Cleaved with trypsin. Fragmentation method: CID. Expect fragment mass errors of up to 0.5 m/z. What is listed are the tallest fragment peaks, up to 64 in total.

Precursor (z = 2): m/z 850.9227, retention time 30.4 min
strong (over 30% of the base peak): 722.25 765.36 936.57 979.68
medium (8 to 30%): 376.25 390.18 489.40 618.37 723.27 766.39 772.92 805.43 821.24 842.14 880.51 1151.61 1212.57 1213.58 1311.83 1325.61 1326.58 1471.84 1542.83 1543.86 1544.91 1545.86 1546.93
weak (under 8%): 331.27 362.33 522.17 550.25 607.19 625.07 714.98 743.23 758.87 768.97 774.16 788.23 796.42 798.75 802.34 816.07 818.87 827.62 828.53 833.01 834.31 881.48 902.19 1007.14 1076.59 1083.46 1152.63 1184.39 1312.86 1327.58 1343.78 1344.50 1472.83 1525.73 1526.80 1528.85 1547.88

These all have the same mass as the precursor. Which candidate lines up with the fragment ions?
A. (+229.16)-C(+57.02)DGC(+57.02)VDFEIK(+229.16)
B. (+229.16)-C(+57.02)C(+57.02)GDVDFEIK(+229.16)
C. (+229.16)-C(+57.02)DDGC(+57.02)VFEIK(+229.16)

B fits best. Matching the b and y ions to the spectrum gives 14 for A, 17 for B and 10 for C.

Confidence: high
Peak labels: {"362.33": "a_1", "376.25": "y_1", "390.18": "b_1", "489.40": "y_2", "522.17": "a_2", "550.25": "b_2", "607.19": "b_3", "618.37": "y_3", "722.25": "b_4", "723.27": "b_4+i", "765.36": "y_4", "766.39": "y_4+i", "821.24": "b_5", "842.14": "p-18^2", "880.51": "y_5", "881.48": "y_5+i", "936.57": "b_6", "979.68": "y_6", "1076.59": "y_7-18", "1083.46": "b_7", "1151.61": "y_8", "1152.63": "y_8+i", "1212.57": "b_8", "1213.58": "b_8+i", "1311.83": "y_9", "1312.86": "y_9+i", "1325.61": "b_9", "1326.58": "b_9+i"}